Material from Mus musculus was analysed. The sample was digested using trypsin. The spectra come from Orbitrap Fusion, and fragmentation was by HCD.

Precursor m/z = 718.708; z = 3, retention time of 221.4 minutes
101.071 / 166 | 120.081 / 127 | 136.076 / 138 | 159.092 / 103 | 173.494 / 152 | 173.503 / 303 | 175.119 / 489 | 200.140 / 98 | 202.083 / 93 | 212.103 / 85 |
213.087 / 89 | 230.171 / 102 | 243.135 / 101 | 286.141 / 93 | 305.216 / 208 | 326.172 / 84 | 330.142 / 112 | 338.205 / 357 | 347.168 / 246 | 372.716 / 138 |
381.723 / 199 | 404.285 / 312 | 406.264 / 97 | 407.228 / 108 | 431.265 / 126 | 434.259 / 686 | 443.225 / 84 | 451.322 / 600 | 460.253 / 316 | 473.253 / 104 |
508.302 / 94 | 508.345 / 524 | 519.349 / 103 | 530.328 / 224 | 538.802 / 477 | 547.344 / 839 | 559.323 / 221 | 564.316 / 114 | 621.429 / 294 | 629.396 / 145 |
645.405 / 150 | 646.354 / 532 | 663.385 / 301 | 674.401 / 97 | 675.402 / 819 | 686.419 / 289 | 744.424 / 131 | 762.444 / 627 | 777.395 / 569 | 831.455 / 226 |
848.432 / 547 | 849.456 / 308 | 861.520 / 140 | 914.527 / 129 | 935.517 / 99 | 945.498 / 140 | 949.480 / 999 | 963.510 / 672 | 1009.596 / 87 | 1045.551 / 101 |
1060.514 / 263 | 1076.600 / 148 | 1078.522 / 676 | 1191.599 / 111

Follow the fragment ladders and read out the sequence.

With a charge of 3+, the precursor at m/z 718.708 amounts to 2153.102 Da as a neutral molecule.

y series (read from the C-terminus; start 19.018, water plus a proton):
y1 175.119: +156.101 = R
y3 347.168: +172.049 = possibly D + G
y4 460.253: +113.085 = L/I
y5 559.323: +99.070 = V
y6 646.354: +87.031 = S
y7 777.395: +131.041 = M
y8 848.432: +71.037 = A
y9 949.480: +101.048 = T
y10 1078.522: +129.042 = E
y11 1191.599: +113.077 = L/I
Last y ion to whole peptide (MH+): 962.51 = a gap that this step does not resolve

b series, read from the N-terminus, starting from a proton (1.007):
b1 434.259: +433.252 = E with the terminal +304.21
b2 547.344: +113.085 = L/I
b3 675.402: +128.058 = Q
b? 963.510: +288.108 = possibly C(+57.02) + Q
b? 1076.600: +113.090 = L/I

Sequence with mass gaps: (+304.21)-ELQ[288.108]LETAMSVL[172.049]R. Any L could be I.

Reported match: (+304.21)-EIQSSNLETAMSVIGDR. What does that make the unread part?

SSN weighs 288.107, for the gap of 288.108.
GD weighs 172.048, for the gap of 172.049.
Its calculated mass is 2153.096 Da, and the precursor gives 2153.102.

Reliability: very strong, 99%
Explained peaks: 175.119: y1 +R | 347.168: y3 +GD | 460.253: y4 +I | 559.323: y5 +V | 646.354: y6 +S | 777.395: y7 +M | 848.432: y8 +A | 949.480: y9 +T | 1078.522: y10 +E | 1191.599: y11 +L | 434.259: b1 +(+304.21)-E | 547.344: b2 +I | 675.402: b3 +Q | 963.510: b6 +SSN | 1076.600: b7 +L | 330.142: y3-NH3 | 443.225: y4-NH3 | 1060.514: y10-H2O | 744.424: b4-H2O | 831.455: b5-H2O | 945.498: b6-H2O | 406.264: a1 | 519.349: a2 | 935.517: a6 | 202.083: internal SN | 243.135: internal LE | 286.141: internal IGD | 101.071: immonium Q | 305.216: intact tag